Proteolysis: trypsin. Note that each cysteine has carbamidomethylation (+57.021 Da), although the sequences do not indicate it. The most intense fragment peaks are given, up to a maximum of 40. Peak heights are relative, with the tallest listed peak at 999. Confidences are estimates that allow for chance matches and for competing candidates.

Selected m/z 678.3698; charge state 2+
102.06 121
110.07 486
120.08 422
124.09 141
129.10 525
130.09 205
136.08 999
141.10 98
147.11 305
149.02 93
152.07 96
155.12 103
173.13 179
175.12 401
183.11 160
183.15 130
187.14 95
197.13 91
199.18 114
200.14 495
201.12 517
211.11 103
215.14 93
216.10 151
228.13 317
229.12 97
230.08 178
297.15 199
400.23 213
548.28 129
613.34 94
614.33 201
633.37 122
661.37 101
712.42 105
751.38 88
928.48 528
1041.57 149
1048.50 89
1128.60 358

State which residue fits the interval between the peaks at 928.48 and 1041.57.
With a residue mass of 113.08, leucine or isoleucine (L/I) matches the gap of 113.09.

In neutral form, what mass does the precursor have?
Neutral mass: 1354.725 Da; formula: (m/z − 1.00728) × 2.

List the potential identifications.
NLSISEVSHLTR (0.99)

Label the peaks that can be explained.
102.06: imm. E, 110.07: imm. H, 175.12: y1, 200.14: a2, 211.11: b2-17, 228.13: b2, 297.15: b3-18, 613.34: y5, 712.42: y6, 928.48: y8, 1041.57: y9, 1128.60: y10

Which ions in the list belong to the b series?
b2.

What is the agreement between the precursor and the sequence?
The mass error is +3.4 ppm, as the calculated m/z is 678.3675.